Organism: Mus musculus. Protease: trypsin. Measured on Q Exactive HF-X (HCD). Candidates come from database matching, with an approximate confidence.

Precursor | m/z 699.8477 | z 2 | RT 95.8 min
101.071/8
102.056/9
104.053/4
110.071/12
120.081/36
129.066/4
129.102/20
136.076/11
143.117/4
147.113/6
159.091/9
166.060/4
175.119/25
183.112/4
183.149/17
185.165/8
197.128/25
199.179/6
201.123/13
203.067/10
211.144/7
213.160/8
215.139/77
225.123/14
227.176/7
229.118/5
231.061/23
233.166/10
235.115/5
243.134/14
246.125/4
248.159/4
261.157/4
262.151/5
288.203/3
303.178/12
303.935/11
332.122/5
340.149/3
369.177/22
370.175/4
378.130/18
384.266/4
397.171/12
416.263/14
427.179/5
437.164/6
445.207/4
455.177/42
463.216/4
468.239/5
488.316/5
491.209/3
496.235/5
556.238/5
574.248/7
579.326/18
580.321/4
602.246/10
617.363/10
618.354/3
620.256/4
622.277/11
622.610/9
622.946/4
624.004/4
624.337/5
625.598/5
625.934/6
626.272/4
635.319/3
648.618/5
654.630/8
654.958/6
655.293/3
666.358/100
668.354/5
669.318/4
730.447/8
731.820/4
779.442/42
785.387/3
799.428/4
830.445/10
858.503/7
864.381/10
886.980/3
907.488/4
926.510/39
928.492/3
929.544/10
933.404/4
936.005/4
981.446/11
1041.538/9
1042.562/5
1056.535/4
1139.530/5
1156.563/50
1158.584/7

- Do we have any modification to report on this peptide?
  Yes. To be listed: deamidation on N3.

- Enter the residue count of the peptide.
  A total of 11 residues.

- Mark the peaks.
  175.119 y1 +R, 303.178 y2 +Q, 416.263 y3 +L, 579.326 y4 +Y, 666.358 y5 +S, 779.442 y6 +I, 926.510 y7 +F, 1041.538 y8 +D, 1156.563 y9 +N(+0.98), 243.134 b2 +EL, 620.256 b5 +N(+0.98)DF, 1139.530 y9-17, 225.123 b2-18, 340.149 b3-18, 455.177 b4-18, 602.246 b5-18, 102.056 a1, 215.139 a2, 183.112 internal IS-18, 201.123 internal IS, 203.067 internal N(+0.98)D-28, 229.118 internal LN(+0.98), 231.061 internal N(+0.98)D, 378.130 internal N(+0.98)DF, 463.216 internal DFIS, 101.071 immonium Q, 120.081 immonium F, 136.076 immonium Y

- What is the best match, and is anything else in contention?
  ELN(+0.98)DFISYLQR, probability 0.99

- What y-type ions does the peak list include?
  y1, y2, y3, y4, y5, y6, y7, y8 and y9.

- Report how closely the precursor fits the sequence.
  m/z calculated: 699.8486. Resulting error: -1.3 ppm.

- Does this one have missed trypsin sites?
  There are none.